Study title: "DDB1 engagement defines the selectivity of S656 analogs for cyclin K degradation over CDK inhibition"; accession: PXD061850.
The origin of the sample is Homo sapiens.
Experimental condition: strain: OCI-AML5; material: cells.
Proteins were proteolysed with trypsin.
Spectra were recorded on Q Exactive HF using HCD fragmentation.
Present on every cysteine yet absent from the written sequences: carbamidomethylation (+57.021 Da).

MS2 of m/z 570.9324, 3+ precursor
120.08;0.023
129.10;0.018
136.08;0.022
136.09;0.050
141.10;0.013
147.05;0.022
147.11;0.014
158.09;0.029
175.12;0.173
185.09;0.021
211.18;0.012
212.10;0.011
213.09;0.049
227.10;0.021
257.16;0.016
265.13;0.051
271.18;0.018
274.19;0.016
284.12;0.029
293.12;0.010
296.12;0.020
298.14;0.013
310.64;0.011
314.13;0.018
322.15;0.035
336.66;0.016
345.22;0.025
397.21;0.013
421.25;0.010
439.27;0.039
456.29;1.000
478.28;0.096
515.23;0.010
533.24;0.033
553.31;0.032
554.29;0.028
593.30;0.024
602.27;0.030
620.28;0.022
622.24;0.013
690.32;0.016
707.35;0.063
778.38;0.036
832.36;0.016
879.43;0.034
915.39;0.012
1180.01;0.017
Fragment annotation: 175.12 (y1), 274.19 (y2), 421.25 (y3), 478.28 (y4), 593.30 (y5), 707.35 (y6), 778.38 (y7), 879.43 (y8), 265.13 (b2), 322.15 (b3), 533.24 (b5), 620.28 (b6), 310.64 (b6++), 832.36 (b8), 158.09 (y1-NH3), 257.16 (y2-NH3), 690.32 (y6-NH3), 515.23 (b5-H2O), 602.27 (b6-H2O), 915.39 (b9-H2O), 136.09 (a1), 296.12 (int. PDT-H2O), 314.13 (int. PDT), 120.08 (imm F)
Assignment: (+26)-HTGPNSPDTANDGFVR
Estimated probability: 90%
Mods: an acetaldehyde adduct on the N-terminus
Explained intensity: 37%
Cleavages seen: 12 of 15
Stretches of unproven order: H1-T2, P4-N5, P7-D8